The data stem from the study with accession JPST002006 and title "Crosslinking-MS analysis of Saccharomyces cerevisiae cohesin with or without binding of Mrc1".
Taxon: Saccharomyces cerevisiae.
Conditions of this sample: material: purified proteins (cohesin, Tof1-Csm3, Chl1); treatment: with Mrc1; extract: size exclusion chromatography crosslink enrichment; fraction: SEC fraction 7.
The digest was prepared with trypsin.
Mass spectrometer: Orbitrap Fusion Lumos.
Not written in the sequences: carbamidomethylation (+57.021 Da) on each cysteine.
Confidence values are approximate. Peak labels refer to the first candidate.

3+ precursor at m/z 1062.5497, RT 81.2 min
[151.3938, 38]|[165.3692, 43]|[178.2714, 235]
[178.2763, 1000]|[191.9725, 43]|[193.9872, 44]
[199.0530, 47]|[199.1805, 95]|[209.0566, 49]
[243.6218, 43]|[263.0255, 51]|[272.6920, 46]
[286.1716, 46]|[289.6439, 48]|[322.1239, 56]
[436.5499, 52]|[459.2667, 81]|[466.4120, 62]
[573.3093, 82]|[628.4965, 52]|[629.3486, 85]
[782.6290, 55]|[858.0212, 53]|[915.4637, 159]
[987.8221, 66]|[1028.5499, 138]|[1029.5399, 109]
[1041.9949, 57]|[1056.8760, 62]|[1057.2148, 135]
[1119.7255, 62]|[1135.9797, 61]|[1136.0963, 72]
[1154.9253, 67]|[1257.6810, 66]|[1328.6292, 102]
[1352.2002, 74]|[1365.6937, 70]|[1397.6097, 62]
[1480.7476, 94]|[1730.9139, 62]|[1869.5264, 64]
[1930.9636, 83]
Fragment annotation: 459.2667 y4, 573.3093 y5 +N, 915.4637 y8 +DQV, 1028.5499 y9 +I, 1257.6810 y11 +TK, 629.3486 y11++, 1136.0963 b19++, 199.1805 a2, 1056.8760 parent-NH3+++, 1057.2148 parent-NH3+++ M+1
Peptide call: ILEELDFVRNELNDIDTKIDQVNGNIR (low)